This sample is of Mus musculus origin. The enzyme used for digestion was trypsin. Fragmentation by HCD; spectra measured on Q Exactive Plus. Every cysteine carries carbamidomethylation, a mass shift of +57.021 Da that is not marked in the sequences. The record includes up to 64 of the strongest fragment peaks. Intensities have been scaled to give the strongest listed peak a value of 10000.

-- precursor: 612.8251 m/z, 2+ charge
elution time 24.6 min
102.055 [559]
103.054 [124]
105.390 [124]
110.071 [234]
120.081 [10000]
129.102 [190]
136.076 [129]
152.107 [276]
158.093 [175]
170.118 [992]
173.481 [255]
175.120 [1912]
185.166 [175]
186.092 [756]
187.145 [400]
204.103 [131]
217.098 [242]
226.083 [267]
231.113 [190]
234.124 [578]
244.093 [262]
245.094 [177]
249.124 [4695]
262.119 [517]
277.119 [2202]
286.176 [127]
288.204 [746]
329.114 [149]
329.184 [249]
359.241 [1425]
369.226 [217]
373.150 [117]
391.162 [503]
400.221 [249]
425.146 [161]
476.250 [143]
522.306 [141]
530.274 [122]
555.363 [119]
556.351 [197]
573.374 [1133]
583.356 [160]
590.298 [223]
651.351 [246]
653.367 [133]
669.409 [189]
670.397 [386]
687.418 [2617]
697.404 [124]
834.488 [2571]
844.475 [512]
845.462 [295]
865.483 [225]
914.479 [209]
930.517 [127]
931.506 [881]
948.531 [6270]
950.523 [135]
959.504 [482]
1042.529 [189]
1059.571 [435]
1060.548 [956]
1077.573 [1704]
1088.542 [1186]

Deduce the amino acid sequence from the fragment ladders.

In neutral form, the 2+ precursor at m/z 612.8251 has a mass of 1223.636 Da.

In the y series, reading runs from the C-terminus and begins at water plus a proton (19.018):
y1 175.120: +156.102 = R
y2 288.204: +113.084 = L/I
y3 359.241: +71.037 = A
y 573.374: +214.133 = a gap that could be L/I + T
y 687.418: +114.044 = N
y 834.488: +147.070 = F
y 948.531: +114.043 = N
y 1077.573: +129.042 = E
What remains between the final y ion and the whole peptide (MH+)? 147.07 = F

b series, read from the N-terminus, beginning at a proton (1.007):
b2 277.119: +276.112 = a gap that could be E + F
b3 391.162: +114.043 = N

That gives FENFN(214.133 Da)ALR; these steps do not settle the rest. L is written for L/I.

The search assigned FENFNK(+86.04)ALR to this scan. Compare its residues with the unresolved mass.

Gap 214.133 -> K(+86.04) (214.132)
Whole peptide: calculated 1223.630 Da, measured 1223.636.

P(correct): 90%
Ions assigned: Imm-E (102.06), Imm-F (120.08), y1-NH3 (158.09), y1 (175.12), int EN-H2O (226.08), int NF-CO (234.12), int EN (244.09), a2 (249.12), int NF (262.12), b2 (277.12), int K(+86.04)A (286.18), y2 (288.20), int NK(+86.04) (329.18), y3 (359.24), b3-H2O (373.15), b3 (391.16), int NK(+86.04)A (400.22), int FNK(+86.04) (476.25), y4-H2O (555.36), y4-NH3 (556.35), y4 (573.37), int NFNK(+86.04) (590.30), y5-NH3 (670.40), y5 (687.42), y6 (834.49), y7-NH3 (931.51), y7 (948.53), y8-H2O (1059.57), y8-NH3 (1060.55), y8 (1077.57)